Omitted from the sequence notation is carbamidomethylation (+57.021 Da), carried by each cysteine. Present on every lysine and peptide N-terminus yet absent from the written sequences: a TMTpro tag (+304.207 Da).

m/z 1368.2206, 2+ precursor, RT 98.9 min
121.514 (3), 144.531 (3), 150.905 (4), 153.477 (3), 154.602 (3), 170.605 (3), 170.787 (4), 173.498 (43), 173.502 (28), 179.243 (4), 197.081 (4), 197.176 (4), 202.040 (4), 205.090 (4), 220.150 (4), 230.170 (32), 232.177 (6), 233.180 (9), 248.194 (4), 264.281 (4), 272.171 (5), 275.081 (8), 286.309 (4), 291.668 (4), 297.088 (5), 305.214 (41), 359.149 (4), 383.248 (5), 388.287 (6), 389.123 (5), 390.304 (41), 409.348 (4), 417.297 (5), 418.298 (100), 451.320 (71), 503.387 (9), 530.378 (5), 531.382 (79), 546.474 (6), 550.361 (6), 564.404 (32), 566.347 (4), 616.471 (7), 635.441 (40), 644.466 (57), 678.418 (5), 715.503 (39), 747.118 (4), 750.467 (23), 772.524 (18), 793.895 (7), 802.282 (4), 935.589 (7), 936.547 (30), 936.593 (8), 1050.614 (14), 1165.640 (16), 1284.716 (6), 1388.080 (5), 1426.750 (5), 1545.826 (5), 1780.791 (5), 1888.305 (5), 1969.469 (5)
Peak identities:
| m/z | ion |
|---|---|
| 451.320 | y(1) |
| 564.404 | y(2) |
| 635.441 | y(3) |
| 750.467 | y(4) |
| 936.547 | y(5) |
| 418.298 | b(1) |
| 531.382 | b(2) |
| 644.466 | b(3) |
| 715.503 | b(4) |
| 772.524 | b(5) |
| 935.589 | b(6) |
| 1050.614 | b(7) |
| 1165.640 | b(8) |
| 1426.750 | b(10) |
| 390.304 | a(1) |
| 503.387 | a(2) |
| 616.471 | a(3) |
| 275.081 | int. NC |
| 389.123 | int. NCN |
| 305.214 | whole tag |
| 936.593 | b(6) isotope |
Top hit: LLLAGYDDFNCNVWDALK
Confidence in the match: firm
Monoisotopic mass: 2734.4286 Da; Precursor error: -0.7 ppm; Matched intensity: 69%; Bonds covered: 14 of 17; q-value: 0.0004; Precursor neutral mass: 2734.427 Da

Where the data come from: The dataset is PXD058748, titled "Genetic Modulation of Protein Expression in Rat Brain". The sample analysed here came from Rattus norvegicus. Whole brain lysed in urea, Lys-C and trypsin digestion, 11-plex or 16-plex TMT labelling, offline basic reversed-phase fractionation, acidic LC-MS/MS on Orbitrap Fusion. The digest was prepared with trypsin. Spectra were recorded on Orbitrap Fusion using HCD fragmentation.